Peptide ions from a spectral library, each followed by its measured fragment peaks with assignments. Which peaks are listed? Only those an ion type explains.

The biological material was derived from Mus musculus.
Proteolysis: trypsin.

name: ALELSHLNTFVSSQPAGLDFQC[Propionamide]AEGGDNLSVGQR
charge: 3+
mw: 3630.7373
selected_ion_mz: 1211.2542
mz: [101.071, 120.081, 175.119, 226.118, 286.140, 315.164, 339.204, 357.214, 360.198, 454.227, 459.266, 546.300, 659.380, 764.425, 773.427, 878.471, 888.445, 945.468, 979.510, 1002.497, 1052.988, 1053.481, 1109.569, 1126.580, 1127.585, 1131.543, 1202.584, 1203.578, 1225.653, 1226.662, 1295.688, 1376.626, 1377.633, 1382.711, 1504.660, 1509.753, 1510.782, 1527.786, 1528.790]
h: [105, 308, 372, 274, 108, 138, 135, 258, 999, 412, 244, 725, 177, 245, 333, 201, 106, 246, 226, 773, 196, 410, 182, 272, 278, 402, 342, 414, 400, 437, 122, 353, 439, 124, 104, 137, 331, 283, 338]
ion: ["immonium Q", "immonium F", "y1", "internal PAG", "internal GLD", "internal NLS", "internal PAGL", "internal LSVG", "y3", "internal PAGLD", "y4", "y5", "y6", "b7", "y7", "b8", "y8", "y9", "b9", "y10", "y20(2+)", "y20(2+) 13C", "b10-17", "b10", "b10 13C", "y11", "y12", "y12 13C", "b11", "b11 13C", "b12-17", "y13", "y26(2+)", "b13-17", "y14", "b14-18", "b14-17", "b14", "b14 13C"]
Match confidence: 90%